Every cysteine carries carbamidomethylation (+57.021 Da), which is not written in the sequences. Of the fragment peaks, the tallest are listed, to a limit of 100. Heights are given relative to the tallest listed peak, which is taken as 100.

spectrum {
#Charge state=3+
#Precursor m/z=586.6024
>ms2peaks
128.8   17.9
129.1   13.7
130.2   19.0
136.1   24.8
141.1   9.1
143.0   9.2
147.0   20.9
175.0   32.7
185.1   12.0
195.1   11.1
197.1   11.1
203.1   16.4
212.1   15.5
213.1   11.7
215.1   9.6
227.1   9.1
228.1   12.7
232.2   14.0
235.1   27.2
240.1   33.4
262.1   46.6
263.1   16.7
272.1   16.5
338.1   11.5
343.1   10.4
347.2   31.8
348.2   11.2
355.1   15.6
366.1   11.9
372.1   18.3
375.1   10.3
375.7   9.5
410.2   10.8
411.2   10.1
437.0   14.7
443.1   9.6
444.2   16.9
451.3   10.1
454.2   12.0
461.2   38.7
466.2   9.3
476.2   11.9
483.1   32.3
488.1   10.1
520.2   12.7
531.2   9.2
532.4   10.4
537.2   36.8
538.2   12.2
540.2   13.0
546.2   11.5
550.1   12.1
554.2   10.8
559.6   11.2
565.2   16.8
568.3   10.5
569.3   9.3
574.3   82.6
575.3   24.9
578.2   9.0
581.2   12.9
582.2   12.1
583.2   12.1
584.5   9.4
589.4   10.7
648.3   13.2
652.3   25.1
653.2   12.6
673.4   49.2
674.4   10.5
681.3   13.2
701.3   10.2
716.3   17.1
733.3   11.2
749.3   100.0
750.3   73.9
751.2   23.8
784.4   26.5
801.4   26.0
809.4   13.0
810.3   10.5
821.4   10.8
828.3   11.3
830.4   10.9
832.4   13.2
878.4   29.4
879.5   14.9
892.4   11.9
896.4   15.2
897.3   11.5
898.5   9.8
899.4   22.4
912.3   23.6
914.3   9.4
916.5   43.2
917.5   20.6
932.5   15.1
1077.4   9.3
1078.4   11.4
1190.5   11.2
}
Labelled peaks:
  175.0 y1
  185.1 b2-H2O
  203.1 b2
  262.1 y2
  520.2 y4-NH3
  537.2 y4
  538.2 y4 13C
  540.2 a5
  568.3 b5
  652.3 y5
  653.2 y5 13C
  681.3 b6
  749.3 y6
  809.4 b7
  878.4 b8-H2O
  879.5 b8-H2O 13C
  896.4 b8
  1077.4 y9
  1190.5 y10
Sequence: MAVEHLQSLPDCDSR
Probability: 99%
PTMs: only the fixed ones
Formula: C71H116N22O26S2
Monoisotopic mass: 1756.7873 Da
Precursor mass error: -1.1 ppm
Matched intensity: 24%
Bond coverage: 10 of 14
Measured neutral mass: 1756.785 Da

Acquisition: The sample was prepared from Trichodesmium erythraeum IMS101. Sample conditions: strain: IMS101. The proteins underwent trypsin digestion. The peptides were measured on Orbitrap Fusion. Expect fragment mass errors of up to 0.5 m/z.